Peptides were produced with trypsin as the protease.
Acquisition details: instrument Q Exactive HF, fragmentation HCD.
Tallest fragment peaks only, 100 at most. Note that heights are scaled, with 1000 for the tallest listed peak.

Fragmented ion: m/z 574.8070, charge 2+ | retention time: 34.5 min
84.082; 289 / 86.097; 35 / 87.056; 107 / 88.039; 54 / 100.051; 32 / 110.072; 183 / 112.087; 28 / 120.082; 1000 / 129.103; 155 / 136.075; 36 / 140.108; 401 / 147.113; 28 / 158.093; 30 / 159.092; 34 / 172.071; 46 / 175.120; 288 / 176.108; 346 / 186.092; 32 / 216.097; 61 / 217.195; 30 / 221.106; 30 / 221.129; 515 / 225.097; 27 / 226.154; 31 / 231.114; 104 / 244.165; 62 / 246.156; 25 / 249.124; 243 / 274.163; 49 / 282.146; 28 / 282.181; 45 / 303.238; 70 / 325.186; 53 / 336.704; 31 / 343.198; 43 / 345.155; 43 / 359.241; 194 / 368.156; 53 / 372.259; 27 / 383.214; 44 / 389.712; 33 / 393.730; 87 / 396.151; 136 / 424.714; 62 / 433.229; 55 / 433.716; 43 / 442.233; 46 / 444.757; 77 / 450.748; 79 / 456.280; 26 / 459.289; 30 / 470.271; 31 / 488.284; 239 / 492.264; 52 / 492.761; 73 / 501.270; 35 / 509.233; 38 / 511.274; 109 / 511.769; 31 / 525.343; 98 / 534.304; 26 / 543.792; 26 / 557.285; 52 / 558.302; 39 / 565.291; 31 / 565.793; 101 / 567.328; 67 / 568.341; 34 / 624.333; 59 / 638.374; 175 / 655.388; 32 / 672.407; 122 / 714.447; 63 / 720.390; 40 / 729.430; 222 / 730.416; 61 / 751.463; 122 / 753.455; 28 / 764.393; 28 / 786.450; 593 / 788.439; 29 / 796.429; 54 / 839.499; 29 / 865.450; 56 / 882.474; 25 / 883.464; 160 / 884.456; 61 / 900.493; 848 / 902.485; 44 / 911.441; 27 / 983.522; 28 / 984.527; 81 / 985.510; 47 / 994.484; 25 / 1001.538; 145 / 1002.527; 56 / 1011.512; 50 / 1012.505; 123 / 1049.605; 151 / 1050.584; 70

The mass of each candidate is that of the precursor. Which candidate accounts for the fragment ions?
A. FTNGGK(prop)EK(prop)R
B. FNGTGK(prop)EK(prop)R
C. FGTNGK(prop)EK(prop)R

A = FTNGGK(prop)EK(prop)R.

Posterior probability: 0.90
Annotated peaks: imm N at 87.056; imm R-NH3 at 112.087; imm F at 120.082; y(1)-NH3 at 158.093; int NG at 172.071; y(1) at 175.120; int TN at 216.097; a(2) at 221.129; b(2)-H2O at 231.114; b(2) at 249.124; y(4)^2+ at 336.704; b(3)-H2O at 345.155; y(2) at 359.241; y(6)^2+ at 393.730; y(7)-NH3^2+ at 442.233; y(7)^2+ at 450.748; y(3)-H2O at 470.271; y(3) at 488.284; y(8)-H2O^2+ at 492.264; y(8)-NH3^2+ at 492.761; y(8)^2+ at 501.270; y(4)-NH3 at 655.388; y(4) at 672.407; y(5) at 729.430; y(6) at 786.450; y(7)-H2O at 882.474; y(7)-NH3 at 883.464; y(7) at 900.493; y(8)-H2O at 983.522; y(8) at 1001.538